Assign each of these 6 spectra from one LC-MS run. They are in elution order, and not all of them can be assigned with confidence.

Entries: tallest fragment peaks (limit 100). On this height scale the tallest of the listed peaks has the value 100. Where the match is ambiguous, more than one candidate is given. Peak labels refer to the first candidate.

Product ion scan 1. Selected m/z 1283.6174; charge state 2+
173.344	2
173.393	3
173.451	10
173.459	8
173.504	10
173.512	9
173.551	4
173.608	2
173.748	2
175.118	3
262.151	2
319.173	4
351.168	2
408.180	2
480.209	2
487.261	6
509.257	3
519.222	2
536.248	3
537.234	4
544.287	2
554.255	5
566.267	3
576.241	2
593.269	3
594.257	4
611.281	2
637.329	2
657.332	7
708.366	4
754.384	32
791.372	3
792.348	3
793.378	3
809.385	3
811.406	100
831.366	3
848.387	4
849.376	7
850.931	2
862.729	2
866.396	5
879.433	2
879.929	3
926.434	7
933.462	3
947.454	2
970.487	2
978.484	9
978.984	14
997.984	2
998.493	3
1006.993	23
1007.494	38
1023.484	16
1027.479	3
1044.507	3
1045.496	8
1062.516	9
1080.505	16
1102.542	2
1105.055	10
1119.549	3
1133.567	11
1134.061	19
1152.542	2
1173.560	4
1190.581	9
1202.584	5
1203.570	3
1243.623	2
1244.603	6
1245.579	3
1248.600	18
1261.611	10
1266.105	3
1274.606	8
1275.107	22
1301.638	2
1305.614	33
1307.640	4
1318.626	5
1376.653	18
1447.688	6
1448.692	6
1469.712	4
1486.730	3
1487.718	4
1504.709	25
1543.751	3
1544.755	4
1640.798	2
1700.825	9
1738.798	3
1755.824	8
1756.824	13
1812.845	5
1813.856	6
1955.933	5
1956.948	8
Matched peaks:
- y1, 175.118
- b4-NH3, 519.222
- b4, 536.248
- y4-NH3, 544.287
- b5-NH3, 576.241
- b5, 593.269
- y8, 947.454
- y20-H2O++, 978.484
- y20-NH3++, 978.984
- y21-H2O++, 1006.993
- y21-NH3++, 1007.494
- b10-H2O, 1044.507
- b10-NH3, 1045.496
- b10, 1062.516
- b11, 1119.549
- p-H2O++, 1274.606
- p-NH3++, 1275.107
- y14, 1447.688
- y14 isotope, 1448.692
- y15, 1504.709
- y20-H2O, 1955.933
- y20-NH3, 1956.948
Proposed sequence: KFEMGDGLLAGGGLGSEAM(ox)APERTR 20%; alternatively GDP(ox)GISGTPGAPGLP(ox)GPKGSVGGMGLP(ox)GM 10%
Precursor neutral mass: 2565.220 Da

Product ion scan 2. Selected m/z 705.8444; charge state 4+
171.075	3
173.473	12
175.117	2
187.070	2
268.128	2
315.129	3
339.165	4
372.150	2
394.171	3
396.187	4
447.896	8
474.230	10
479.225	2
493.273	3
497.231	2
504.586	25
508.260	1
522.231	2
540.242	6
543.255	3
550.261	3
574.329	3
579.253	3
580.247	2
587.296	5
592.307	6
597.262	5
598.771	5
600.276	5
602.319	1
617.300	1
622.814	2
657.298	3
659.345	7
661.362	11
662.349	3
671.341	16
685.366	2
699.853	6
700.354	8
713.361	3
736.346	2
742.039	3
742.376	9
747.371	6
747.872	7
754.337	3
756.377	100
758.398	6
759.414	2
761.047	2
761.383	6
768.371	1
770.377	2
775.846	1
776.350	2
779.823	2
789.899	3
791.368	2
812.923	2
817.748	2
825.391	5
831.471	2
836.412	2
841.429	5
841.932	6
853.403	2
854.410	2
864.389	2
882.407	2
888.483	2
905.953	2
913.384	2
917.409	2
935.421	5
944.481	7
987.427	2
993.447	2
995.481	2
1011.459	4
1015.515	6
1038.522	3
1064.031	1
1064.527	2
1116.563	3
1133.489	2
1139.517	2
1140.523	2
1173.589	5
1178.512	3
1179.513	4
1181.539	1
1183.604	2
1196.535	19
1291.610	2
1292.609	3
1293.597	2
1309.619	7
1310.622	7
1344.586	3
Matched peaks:
- int(P(ox)G), 171.075
- y1, 175.117
- b2, 187.070
- int(GPP(ox)), 268.128
- b3, 315.129
- int(AGPP(ox)), 339.165
- b4, 372.150
- int(P(ox)GPAG), 396.187
- y14+++, 447.896
- y4, 474.230
- y16+++, 504.586
- y10++, 508.260
- b6-H2O, 522.231
- b6, 540.242
- int(PP(ox)GFQ), 543.255
- b7-H2O, 579.253
- y12++, 587.296
- b7, 597.262
- int(PP(ox)GFQG), 600.276
- y5, 602.319
- y13++, 622.814
- y6, 659.345
- y14++, 671.341
- y15++, 699.853
- y15++ isotope, 700.354
- y23+++, 742.039
- y16-H2O++, 747.371
- y16-NH3++, 747.872
- y16++, 756.377
- y24+++, 761.047
- y17++, 812.923
- y18++, 841.429
- y18++ isotope, 841.932
- b10, 864.389
- y9, 944.481
- b11-H2O, 993.447
- b11, 1011.459
- y10, 1015.515
- y22++, 1064.031
- y22++ isotope, 1064.527
- y11, 1116.563
- b12, 1139.517
- b12 isotope, 1140.523
- y12, 1173.589
- b13-H2O, 1178.512
- b13-NH3, 1179.513
- b13, 1196.535
- b14-H2O, 1291.610
- b14-H2O isotope, 1292.609
- b14, 1309.619
- b14 isotope, 1310.622
Proposed sequence: GEQGPAGPP(ox)GFQGLP(ox)GPAGTAGEVGKP(ox)GER 65%
Precursor neutral mass: 2819.348 Da

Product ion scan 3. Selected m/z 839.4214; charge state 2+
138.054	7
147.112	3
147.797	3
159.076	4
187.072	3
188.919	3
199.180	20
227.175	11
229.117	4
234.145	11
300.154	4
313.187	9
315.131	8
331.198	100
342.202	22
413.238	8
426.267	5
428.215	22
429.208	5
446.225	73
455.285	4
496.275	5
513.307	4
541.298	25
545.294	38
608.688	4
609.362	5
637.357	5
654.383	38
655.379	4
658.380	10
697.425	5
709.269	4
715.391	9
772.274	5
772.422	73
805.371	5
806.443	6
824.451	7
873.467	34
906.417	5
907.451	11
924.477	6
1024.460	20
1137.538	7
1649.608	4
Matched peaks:
- y1, 147.112
- int(TG), 159.076
- int(DA), 187.072
- a2, 199.180
- b2, 227.175
- int(LD), 229.117
- y2, 234.145
- int(LDA), 300.154
- y3-H2O, 313.187
- int(DAQ), 315.131
- y3, 331.198
- b3, 342.202
- b4, 413.238
- y4-H2O, 428.215
- y4, 446.225
- b5, 541.298
- y5, 545.294
- b6-NH3, 637.357
- b6, 654.383
- y6, 658.380
- y7, 715.391
- y8, 772.422
- b7, 805.371
- y9, 873.467
- b8, 906.417
- y10, 1024.460
- y11, 1137.538
Proposed sequence: LLDAQLC(triox)TGGIVDPSK 90%
Modified residues: trioxidation on C7; Precursor error: -0.5 ppm; Bonds covered: 14 of 15; Precursor neutral mass: 1676.828 Da

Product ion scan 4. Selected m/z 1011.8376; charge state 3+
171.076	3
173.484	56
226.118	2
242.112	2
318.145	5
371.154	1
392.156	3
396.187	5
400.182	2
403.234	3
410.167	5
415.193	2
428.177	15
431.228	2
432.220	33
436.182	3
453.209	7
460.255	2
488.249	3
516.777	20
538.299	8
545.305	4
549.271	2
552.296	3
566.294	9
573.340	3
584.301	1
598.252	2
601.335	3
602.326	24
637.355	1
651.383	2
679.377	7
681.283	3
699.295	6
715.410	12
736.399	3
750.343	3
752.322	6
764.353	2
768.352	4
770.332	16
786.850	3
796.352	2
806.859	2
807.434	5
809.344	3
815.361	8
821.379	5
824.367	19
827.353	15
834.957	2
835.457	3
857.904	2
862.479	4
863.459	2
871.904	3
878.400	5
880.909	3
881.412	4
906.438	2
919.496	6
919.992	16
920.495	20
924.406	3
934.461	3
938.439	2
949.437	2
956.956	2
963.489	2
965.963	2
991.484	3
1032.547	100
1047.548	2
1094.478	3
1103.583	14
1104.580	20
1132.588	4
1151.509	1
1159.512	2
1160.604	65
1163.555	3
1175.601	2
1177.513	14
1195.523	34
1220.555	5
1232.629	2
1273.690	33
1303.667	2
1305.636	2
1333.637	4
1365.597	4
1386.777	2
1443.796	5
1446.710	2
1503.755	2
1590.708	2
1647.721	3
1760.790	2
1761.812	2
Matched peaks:
- int(P(ox)G), 171.076
- int(PQ), 226.118
- b3, 242.112
- int(P(ox)GF), 318.145
- int(PSGE), 371.154
- int(P(ox)GPQ), 396.187
- a5, 400.182
- b5-H2O, 410.167
- y4-NH3, 415.193
- b5, 428.177
- int(P(ox)GFL), 431.228
- y4, 432.220
- int(P(ox)GPQG), 453.209
- y9++, 460.255
- int(P(ox)GFLG), 488.249
- y10++, 516.777
- y5, 545.305
- y11++, 552.296
- int(P(ox)GPQGI), 566.294
- b7, 598.252
- int(P(ox)GFLGL), 601.335
- y6, 602.326
- b8-H2O, 681.283
- b8, 699.295
- y7, 715.410
- b9-H2O, 752.322
- b9, 770.332
- b10-H2O, 809.344
- b10, 827.353
- y17++, 834.957
- y17++ isotope, 835.457
- y8, 862.479
- y9, 919.496
- y19++, 919.992
- y19++ isotope, 920.495
- b11, 924.406
- y10, 1032.547
- b13, 1094.478
- y11, 1103.583
- y24++, 1132.588
- y12, 1160.604
- b14-H2O, 1177.513
- b14, 1195.523
- y13, 1273.690
- y28++, 1303.667
- b16, 1365.597
- y14, 1386.777
- y15, 1443.796
- b18, 1590.708
- b19, 1647.721
Proposed sequence: GPSGEP(ox)GTAGPP(ox)GTP(ox)GPQGILGAP(ox)GFLGLP(ox)GSR 70%
Precursor neutral mass: 3032.491 Da

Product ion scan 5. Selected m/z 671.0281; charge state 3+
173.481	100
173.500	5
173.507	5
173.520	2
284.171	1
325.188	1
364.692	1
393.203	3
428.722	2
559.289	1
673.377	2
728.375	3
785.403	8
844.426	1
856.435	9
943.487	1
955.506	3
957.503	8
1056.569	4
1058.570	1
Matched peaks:
- y2, 284.171
- b3, 325.188
- y6++, 364.692
- y7++, 393.203
- y8++, 428.722
- int(PNIYA), 559.289
- y6, 728.375
- y7, 785.403
- y8, 856.435
- y9, 955.506
- b9, 957.503
- b10, 1056.569
Proposed sequence: IPNIYAIGDVVAGP(ox)M(ox)LAHK 35%
Precursor neutral mass: 2010.062 Da

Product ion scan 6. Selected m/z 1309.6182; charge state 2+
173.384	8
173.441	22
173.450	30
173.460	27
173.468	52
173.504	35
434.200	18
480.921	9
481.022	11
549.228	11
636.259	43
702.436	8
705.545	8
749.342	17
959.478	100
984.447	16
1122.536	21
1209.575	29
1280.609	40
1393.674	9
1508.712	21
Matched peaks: none made
Proposed sequence: not identified
Precursor neutral mass: 2617.222 Da

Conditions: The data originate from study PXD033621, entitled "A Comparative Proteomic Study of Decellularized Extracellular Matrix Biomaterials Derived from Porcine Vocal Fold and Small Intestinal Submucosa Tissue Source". The sample is from Sus scrofa. Sample details: material: small intestinal submucosa; treatment: decellularized (commercial). Digestion: trypsin. Recorded on Orbitrap Fusion.